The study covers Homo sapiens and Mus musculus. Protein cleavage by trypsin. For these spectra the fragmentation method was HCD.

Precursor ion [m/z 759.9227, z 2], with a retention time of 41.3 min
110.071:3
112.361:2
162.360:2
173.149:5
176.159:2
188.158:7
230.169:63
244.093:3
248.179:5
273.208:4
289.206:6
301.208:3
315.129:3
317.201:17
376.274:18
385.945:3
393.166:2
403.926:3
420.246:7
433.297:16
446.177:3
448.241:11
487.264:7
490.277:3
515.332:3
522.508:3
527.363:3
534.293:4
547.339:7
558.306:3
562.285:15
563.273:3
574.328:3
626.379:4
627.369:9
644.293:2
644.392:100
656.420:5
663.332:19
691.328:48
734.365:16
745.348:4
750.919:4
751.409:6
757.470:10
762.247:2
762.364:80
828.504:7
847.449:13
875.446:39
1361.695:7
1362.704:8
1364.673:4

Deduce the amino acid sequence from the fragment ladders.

The precursor's neutral mass is 1517.831 Da, given m/z 759.9227 and charge 2+.

The y ladder begins at 19.018 (water plus a proton) and is read from the C-terminus:
y1 376.274: +357.256 = K(+229.16)
y2 433.297: +57.023 = G
y3 547.339: +114.042 = N
y4 644.392: +97.053 = P
y5 757.470: +113.078 = L/I
y6 828.504: +71.034 = A
MH+ - last y ion: 690.33 = a gap (residues unknown)

b ions read from the N-terminal end; the starting point is a proton (1.007):
b1 317.201: +316.194 = S with the terminal +229.16
b2 448.241: +131.040 = M
b3 562.285: +114.044 = N
b4 691.328: +129.043 = E
b5 762.364: +71.036 = A
b6 875.446: +113.082 = L/I

[TMT6plex]-SMNEAIPNGK[TMT6plex], calculated mass 1517.828 Da, is the peptide that was matched. Telling L from I takes more than these masses.

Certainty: 0.99
Assignments: y1 +K[TMT6plex] 376.27, y2 +G 433.30, y3 +N 547.34, y4 +P 644.39, y5 +I 757.47, y6 +A 828.50, b1 +[TMT6plex]-S 317.20, b2 +M 448.24, b3 +N 562.29, b4 +E 691.33, b5 +A 762.36, b6 +I 875.45, y4-H2O 626.38, y4-NH3 627.37, a1 289.21, a2 420.25, a3 534.29, a4 663.33, a5 734.37, a6 847.45, precursor-H2O++ 750.92, precursor-NH3++ 751.41, internal NE 244.09, internal NEA 315.13, tag ion 230.17